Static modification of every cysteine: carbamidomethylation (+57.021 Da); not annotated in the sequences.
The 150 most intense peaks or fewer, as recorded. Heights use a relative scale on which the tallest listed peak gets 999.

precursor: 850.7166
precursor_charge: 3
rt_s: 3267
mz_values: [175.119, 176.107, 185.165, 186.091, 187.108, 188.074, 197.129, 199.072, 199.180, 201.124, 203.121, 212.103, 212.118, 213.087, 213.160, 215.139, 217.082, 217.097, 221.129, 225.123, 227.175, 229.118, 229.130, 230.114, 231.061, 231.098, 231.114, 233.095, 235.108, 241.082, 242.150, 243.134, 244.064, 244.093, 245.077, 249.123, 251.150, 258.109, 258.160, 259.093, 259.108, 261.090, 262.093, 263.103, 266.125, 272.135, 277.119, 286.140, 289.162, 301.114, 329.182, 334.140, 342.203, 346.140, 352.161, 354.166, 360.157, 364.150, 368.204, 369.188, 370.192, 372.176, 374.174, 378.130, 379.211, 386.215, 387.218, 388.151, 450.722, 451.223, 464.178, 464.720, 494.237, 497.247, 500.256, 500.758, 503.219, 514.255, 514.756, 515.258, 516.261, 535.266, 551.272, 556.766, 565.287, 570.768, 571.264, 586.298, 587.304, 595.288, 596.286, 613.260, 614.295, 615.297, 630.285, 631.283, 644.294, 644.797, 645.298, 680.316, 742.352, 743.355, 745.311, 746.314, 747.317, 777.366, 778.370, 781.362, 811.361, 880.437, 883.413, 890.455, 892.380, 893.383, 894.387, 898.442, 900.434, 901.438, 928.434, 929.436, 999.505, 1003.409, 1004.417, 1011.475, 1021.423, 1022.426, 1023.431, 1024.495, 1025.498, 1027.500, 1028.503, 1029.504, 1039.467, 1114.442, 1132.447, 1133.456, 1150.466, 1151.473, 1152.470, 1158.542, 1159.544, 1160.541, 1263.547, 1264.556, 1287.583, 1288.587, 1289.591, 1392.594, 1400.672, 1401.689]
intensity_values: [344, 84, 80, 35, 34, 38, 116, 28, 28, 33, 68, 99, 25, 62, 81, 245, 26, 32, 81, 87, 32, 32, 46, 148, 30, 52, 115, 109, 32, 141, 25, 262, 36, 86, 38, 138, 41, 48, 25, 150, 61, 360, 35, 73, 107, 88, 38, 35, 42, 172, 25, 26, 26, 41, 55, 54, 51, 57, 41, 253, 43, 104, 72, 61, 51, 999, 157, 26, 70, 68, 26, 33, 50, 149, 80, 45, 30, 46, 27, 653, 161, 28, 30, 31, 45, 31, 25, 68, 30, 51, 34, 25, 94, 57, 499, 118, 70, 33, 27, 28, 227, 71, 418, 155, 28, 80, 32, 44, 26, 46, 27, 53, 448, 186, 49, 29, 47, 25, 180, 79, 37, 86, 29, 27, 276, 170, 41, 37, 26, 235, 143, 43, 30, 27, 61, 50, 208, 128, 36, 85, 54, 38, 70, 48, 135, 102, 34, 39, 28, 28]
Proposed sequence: FTDLHQWVMELEEFDDEPNR - 99%
Modifications: none | Elemental formula: C113H160N28O38S | Calculated mass: 2549.1169 Da | Precursor mass error: +4.3 ppm | Backbone bonds with an ion: 17 of 19 | Source protein: Fe-S assembly protein IscX (iscX, A0AAW4B376) | Organism: Vibrio anguillarum | Order taken from the database: F1-T2, L4-H5
Peak labels:
  175.119 y1+
  289.162 y2+
  386.215 y3+
  515.258 y4+
  630.285 y5+
  745.311 y6+
  892.380 y7+
  1021.423 y8+
  1150.466 y9+
  1263.547 y10+
  1392.594 y11+
  249.123 b2+
  364.150 b3+
  614.295 b5+
  742.352 b6+
  928.434 b7+
  464.720 b7++
  1027.500 b8+
  514.255 b8++
  1158.542 b9+
  1287.583 b10+
  644.294 b10++
  1400.672 b11+
  272.135 y2-NH3+
  368.204 y3-H2O+
  369.188 y3-NH3+
  497.247 y4-H2O+
  613.260 y5-NH3+
  1003.409 y8-H2O+
  1132.447 y9-H2O+
  231.114 b2-H2O+
  346.140 b3-H2O+
  570.768 b9-H2O++
  221.129 a2+
  586.298 a5+
  900.434 a7+
  999.505 a8+
  199.072 int(TD-H2O)
  201.124 int(DL-CO)
  212.103 int(PN)
  215.139 int(EL-CO)
  217.082 int(TD)
  225.123 int(EL-H2O)
  229.118 int(DL)
  231.061 int(DD)
  231.098 int(EE-CO)
  233.095 int(ME-CO)
  235.108 int(FD-CO)
  241.082 int(EE-H2O)
  243.134 int(EL)
  245.077 int(DE)
  251.150 int(LH)
  259.093 int(EE)
  259.108 int(EF-H2O)
  261.090 int(ME)
  263.103 int(FD)
  266.125 int(HQ)
  277.119 int(EF)
  354.166 int(ELE-H2O)
  360.157 int(VME)
  372.176 int(ELE)
  374.174 int(MEL)
  378.130 int(FDD)
  379.211 int(LHQ)
  494.237 int(DLHQ)
  503.219 int(MELE)
  551.272 int(HQWV)
  565.287 int(LHQW)
  262.093 int(ME) 13C
  370.192 y3-NH3+ 13C
  387.218 y3+ 13C
  514.756 b8++ 13C
  516.261 y4+ 13C
  587.304 a5+ 13C
  615.297 b5+ 13C
  631.283 y5+ 13C
  644.797 b10++ 13C
  645.298 b10++ 13C2
  743.355 b6+ 13C
  746.314 y6+ 13C
  747.317 y6+ 13C2
  893.383 y7+ 13C
  894.387 y7+ 13C2
  901.438 a7+ 13C
  929.436 b7+ 13C
  1004.417 y8-H2O+ 13C
  1022.426 y8+ 13C
  1023.431 y8+ 13C2
  1028.503 b8+ 13C
  1029.504 b8+ 13C2
  1133.456 y9-H2O+ 13C
  1151.473 y9+ 13C
  1152.470 y9+ 13C2
  1159.544 b9+ 13C
  1160.541 b9+ 13C2
  1264.556 y10+ 13C
  1288.587 b10+ 13C
  1289.591 b10+ 13C2

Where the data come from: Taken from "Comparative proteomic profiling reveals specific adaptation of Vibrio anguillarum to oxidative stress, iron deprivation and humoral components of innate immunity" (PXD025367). Source organism: Vibrio anguillarum. The study examines how the fish pathogen Vibrio anguillarum adapts its proteome to conditions mimicking vibriosis: growth phase, oxidative stress, iron limitation and exposure to salmon serum (complement). Cell pellets and secretomes were profiled by label-free proteomics. Digest: trypsin. Instrument used: Q Exactive. Fragmentation used: HCD.